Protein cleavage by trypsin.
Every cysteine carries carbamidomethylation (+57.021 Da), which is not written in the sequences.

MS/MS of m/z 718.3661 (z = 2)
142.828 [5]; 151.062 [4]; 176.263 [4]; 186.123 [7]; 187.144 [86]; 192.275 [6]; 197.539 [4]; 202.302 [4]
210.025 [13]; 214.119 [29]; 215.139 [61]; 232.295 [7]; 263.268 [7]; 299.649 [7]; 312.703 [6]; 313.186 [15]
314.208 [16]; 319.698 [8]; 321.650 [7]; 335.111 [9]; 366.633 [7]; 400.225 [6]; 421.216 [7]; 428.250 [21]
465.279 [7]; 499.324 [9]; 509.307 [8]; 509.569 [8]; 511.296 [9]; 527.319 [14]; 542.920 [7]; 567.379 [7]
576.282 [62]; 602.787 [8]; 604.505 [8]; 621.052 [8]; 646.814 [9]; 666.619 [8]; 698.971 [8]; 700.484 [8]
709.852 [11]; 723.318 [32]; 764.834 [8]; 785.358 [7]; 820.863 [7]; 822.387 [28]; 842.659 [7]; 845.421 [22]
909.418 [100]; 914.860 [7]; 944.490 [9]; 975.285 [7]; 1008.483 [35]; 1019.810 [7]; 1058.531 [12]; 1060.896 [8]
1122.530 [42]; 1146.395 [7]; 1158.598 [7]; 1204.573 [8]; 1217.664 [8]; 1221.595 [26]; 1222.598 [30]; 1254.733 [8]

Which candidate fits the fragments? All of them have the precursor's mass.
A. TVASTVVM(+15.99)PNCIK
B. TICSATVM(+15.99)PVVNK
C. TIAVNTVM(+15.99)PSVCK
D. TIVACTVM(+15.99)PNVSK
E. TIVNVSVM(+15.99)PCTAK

Candidate E. Matched b and y ion counts: 0 for A, 2 for B, 2 for C, 4 for D and 11 for E.

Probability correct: 99%
Explained peaks:
VN-28 internal	186.123
a2	187.144
VN internal	214.119
b2	215.139
VNV internal	313.186
b3	314.208
b4	428.250
a5	499.324
b5-18	509.307
b5	527.319
y5	576.282
y11-17^2	602.787
p-17^2	709.852
y6	723.318
y7	822.387
y8-64	845.421
y8	909.418
y9-64	944.490
y9	1008.483
y10-64	1058.531
y10	1122.530
y11-17	1204.573
y11	1221.595
y11 isotope	1222.598